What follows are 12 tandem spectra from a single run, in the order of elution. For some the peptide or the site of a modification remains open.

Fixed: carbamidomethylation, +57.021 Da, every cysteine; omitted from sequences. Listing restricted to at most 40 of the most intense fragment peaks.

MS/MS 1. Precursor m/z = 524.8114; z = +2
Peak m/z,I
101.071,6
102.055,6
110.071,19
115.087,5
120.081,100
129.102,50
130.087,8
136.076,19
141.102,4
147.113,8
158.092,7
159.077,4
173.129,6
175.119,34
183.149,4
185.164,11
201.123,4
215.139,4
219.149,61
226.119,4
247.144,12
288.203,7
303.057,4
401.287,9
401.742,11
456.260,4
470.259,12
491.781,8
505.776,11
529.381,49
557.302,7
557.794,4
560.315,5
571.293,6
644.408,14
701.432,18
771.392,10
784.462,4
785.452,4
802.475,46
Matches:
1. FVTGN[+0.9840]KILR, 99%
Intensity explained: 64%; Organism: Homo sapiens
Marked peaks:
y1 175.119
y2 288.203
y3 401.287
y4 529.381
y5 644.408
y6 701.432
y7 802.475
y7^2 401.742
b2 247.144
y1-17 158.092
y7-18 784.462
y7-17 785.452
a2 219.149
TG internal 159.077
VT-28 internal 173.129
VT internal 201.123
immonium F 120.081

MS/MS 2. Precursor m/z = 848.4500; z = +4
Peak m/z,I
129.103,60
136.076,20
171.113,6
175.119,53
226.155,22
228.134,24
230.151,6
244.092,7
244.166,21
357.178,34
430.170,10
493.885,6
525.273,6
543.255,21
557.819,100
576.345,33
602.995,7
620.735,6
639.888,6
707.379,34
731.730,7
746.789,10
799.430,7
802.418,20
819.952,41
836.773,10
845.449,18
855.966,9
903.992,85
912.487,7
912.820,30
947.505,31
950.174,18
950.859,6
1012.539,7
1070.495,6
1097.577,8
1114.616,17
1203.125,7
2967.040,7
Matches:
1. INEWLTKTPDGNKSPAPKPSDLRPGDVSSKR, 90%
Intensity explained: 72%; Organism: Homo sapiens
Marked peaks:
y1 175.119
y5 576.345
y8 845.449
y10 1114.616
y10^2 557.819
y13^2 707.379
y15^2 819.952
y17^2 903.992
y17^3 602.995
y18^2 947.505
y21^3 731.730
y23^2 1203.125
y23^3 802.418
y26^3 912.487
y27^3 950.174
b2 228.134
b3 357.178
b4 543.255
PK internal 226.155
TK internal 230.151
NE internal 244.092
NEW internal 430.170

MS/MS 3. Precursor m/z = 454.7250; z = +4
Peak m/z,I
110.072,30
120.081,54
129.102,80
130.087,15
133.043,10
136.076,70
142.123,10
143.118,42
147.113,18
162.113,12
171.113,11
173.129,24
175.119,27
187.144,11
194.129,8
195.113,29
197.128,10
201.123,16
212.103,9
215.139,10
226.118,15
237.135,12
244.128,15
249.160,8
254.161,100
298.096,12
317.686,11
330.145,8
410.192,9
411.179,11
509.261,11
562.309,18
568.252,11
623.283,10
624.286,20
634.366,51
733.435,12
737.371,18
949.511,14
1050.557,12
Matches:
1. RPPPNYLCHLCFNK, 90%
Intensity explained: 51%; Organism: Homo sapiens
Marked peaks:
y1 147.113
y4 568.252
b2 254.161
b5 562.309
y1-18 129.102
y1-17 130.087
y2-17 244.128
b2-17 237.135
LCH internal 411.179
immonium H 110.072
immonium F 120.081
immonium C(cam) 133.043
immonium Y 136.076

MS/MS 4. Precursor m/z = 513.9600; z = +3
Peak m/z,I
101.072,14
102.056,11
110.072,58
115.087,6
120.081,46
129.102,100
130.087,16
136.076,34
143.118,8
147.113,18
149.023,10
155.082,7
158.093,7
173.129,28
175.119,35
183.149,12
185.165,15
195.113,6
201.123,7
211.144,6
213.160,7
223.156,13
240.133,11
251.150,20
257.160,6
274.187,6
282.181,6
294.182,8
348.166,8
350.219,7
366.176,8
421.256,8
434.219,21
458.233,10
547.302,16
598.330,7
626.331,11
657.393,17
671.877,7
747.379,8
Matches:
1. HLDFLKQPLATQK via the M+1 peak, 80%
2. HLDFLKQ[+0.9840]PLATQK, 10%
A deamidated peptide is hard to tell from a heavier isotope of the unmodified one.
Organism: Homo sapiens
Marked peaks for the leading candidate:
y1 147.113
y6 657.393
b2 251.150
b3 366.176
b5 626.331
y1-18 129.102
y1-17 130.087
y2-18 257.160
b3-18 348.166
a2 223.156
a5 598.330
PLA internal 282.181
immonium Q 101.072
immonium H 110.072
immonium F 120.081

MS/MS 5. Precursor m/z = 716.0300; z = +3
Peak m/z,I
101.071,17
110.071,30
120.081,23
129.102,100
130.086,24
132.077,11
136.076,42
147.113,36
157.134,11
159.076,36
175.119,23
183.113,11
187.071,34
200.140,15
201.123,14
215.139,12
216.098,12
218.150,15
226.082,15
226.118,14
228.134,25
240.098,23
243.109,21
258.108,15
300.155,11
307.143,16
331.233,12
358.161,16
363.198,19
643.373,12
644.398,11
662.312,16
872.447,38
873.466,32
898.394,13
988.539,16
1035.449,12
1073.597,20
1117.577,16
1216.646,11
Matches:
1. DALNQATSQVESKQNAELAK via the M+1 peak, 80%
Marked peaks:
y1 147.113
y2 218.150
y3 331.233
y9 988.539
y10 1117.577
y11 1216.646
b2 187.071
b3 300.155
y1-18 129.102
y1-17 130.086
y2-18 200.140
y2-17 201.123
a2 159.076
immonium Q 101.071

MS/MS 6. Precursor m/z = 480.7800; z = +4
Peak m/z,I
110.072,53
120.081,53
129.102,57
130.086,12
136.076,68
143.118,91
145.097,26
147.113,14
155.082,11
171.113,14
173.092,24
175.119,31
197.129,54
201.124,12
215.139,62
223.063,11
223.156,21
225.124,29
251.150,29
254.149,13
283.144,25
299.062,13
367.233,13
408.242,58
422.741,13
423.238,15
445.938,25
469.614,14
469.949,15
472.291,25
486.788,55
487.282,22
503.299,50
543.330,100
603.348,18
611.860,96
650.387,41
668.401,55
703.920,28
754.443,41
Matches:
1. ELGITALHIKLRATGGNR, 90%
Intensity explained: 69%; Organism: Homo sapiens
Marked peaks:
y1 175.119
y8^2 422.741
y9^2 486.788
y10^2 543.330
y11^2 611.860
y11^3 408.242
y12^2 668.401
y12^3 445.938
y13^2 703.920
y13^3 469.614
y14^2 754.443
y14^3 503.299
y11-17^2 603.348
b2-18 225.124
a2 215.139
LG-28 internal 143.118
TA-28 internal 145.097
TA-18 internal 155.082
LG internal 171.113
TA internal 173.092
LH-28 internal 223.156
LH internal 251.150
TALH internal 423.238
immonium H 110.072
y13^3 M+1 469.949

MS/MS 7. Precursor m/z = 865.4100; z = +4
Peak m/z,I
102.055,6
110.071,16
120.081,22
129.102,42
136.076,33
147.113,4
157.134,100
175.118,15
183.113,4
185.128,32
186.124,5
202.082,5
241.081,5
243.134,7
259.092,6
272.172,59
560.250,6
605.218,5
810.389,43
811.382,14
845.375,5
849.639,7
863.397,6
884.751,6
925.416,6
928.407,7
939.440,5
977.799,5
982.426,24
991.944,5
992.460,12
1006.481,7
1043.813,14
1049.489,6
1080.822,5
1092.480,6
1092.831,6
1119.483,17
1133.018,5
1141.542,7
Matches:
1. ALEESNYELEGKIKEWYEKHGN[+0.9840]SHQGEPR, 65%
2. ALEESNYELEGKIKEWYEKHGNSHQ[+0.9840]GEPR, 25%
Positional isomers that this scan does not fully resolve.
Organism: Homo sapiens
Marked peaks for the leading candidate:
y1 175.118
y2 272.172
y7 810.389
y8 925.416
y9 982.426
y10 1119.483
y10^2 560.250
y14^2 863.397
y16^2 991.944
y22^3 884.751
b2 185.128
b9 1049.489
a2 157.134
GK internal 186.124
SN internal 202.082
EE-18 internal 241.081
LE internal 243.134
EE internal 259.092
immonium E 102.055
immonium H 110.071
immonium Y 136.076

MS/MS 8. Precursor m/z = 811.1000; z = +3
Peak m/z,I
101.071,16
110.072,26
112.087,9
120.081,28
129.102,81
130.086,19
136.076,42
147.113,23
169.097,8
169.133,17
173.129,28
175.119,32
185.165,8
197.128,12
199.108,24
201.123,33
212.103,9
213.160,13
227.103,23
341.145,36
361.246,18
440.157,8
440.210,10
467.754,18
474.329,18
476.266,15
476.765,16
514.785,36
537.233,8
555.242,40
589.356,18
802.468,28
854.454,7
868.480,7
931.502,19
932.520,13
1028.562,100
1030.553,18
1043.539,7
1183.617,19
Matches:
1. [+43.0058]-M[+15.9949]KTILSNQTVDIPENVDITLK, 90%
Intensity explained: 50%; Organism: Homo sapiens
Marked peaks:
y1 147.113
y3 361.246
y4 474.329
y5 589.356
y7 802.468
y8 931.502
y9 1028.562
y9^2 514.785
y1-18 129.102
y1-17 130.086
PEN internal 341.145
PENVD internal 555.242
immonium Q 101.071

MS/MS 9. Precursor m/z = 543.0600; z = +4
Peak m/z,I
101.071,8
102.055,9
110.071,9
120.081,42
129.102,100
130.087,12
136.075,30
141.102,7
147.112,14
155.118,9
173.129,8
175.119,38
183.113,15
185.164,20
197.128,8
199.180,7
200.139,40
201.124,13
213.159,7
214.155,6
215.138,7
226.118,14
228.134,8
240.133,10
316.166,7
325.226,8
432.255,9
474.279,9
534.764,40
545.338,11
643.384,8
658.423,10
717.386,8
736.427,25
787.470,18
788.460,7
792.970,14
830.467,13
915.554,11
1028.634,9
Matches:
1. NLQ[+0.9840]EVLGEEKLKEILKER, 65%
2. NLQEVLGEEKLKEILKER via the M+1 peak, 25%
3. N[+0.9840]LQEVLGEEKLKEILKER, 5%
Organism: Homo sapiens
Marked peaks for the leading candidate:
y1 175.119
y3 432.255
y4 545.338
y5 658.423
y6 787.470
y7 915.554
y8 1028.634
y12^2 736.427
y13^2 792.970
b2 228.134
a2 200.139
immonium E 102.055

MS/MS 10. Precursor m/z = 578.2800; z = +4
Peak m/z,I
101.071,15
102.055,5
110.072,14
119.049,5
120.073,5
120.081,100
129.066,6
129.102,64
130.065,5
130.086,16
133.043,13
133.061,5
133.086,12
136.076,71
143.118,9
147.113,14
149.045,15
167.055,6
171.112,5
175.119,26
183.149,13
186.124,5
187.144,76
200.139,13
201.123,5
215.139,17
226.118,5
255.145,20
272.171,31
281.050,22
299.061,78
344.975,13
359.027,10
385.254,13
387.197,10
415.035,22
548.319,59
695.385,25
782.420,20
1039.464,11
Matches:
1. TIINRFCYGQCNSFYIPR via the M+1 peak, 90%
Intensity explained: 57%
Marked peaks:
y1 175.119
y2 272.171
y3 385.254
y4 548.319
y5 695.385
y6 782.420
b2 215.139
y2-17 255.145
y8-17 1039.464
a2 187.144
immonium Q 101.071
immonium F 120.081
immonium C(cam) 133.043
immonium Y 136.076

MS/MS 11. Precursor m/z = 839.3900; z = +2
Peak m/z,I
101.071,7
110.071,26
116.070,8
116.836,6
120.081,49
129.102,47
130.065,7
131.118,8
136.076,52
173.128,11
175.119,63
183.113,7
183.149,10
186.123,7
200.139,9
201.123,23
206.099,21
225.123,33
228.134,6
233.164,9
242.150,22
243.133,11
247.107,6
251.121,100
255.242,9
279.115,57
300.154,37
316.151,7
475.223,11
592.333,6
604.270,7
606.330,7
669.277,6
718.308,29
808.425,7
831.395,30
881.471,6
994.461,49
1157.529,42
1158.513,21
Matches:
1. MFLQYYLNEQGDR via the M+1 peak, 90%
Intensity explained: 61%; Organism: Homo sapiens
Marked peaks:
y1 175.119
y4 475.223
y5 604.270
y6 718.308
y7 831.395
y8 994.461
y9 1157.529
b2 279.115
a2 251.121
LN-28 internal 200.139
LN internal 228.134
LQ internal 242.150
immonium Q 101.071
immonium F 120.081
immonium Y 136.076

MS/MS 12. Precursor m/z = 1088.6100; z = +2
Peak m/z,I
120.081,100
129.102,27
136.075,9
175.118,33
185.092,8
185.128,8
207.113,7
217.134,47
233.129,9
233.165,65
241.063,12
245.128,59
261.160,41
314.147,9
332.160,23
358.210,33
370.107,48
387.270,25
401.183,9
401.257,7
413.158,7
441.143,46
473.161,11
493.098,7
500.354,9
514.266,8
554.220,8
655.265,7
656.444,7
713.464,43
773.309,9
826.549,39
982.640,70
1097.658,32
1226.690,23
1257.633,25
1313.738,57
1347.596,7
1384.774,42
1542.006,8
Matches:
1. FISSPFLASEDGVLGGVIVLR, 99%
Intensity explained: 73%; Organism: Homo sapiens
Marked peaks:
y1 175.118
y3 387.270
y4 500.354
y6 656.444
y7 713.464
y8 826.549
y10 982.640
y11 1097.658
y13 1313.738
y14 1384.774
b2 261.160
b5-18 514.266
a2 233.165
SP internal 185.092
LA internal 185.128
PF-28 internal 217.134
PF internal 245.128
SPF-18 internal 314.147
SPF internal 332.160
PFL internal 358.210
immonium F 120.081

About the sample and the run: Sample species: Homo sapiens. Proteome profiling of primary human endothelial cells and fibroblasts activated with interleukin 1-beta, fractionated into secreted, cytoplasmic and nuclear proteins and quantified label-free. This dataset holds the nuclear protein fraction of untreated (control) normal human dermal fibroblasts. Sample details: material: primary fibroblasts; treatment: untreated control; extract: nuclear protein fraction; method: LC-MS/MS Q Exactive, data-dependent, label-free. Digestion enzyme: trypsin. The technique used to fragment the peptides was HCD.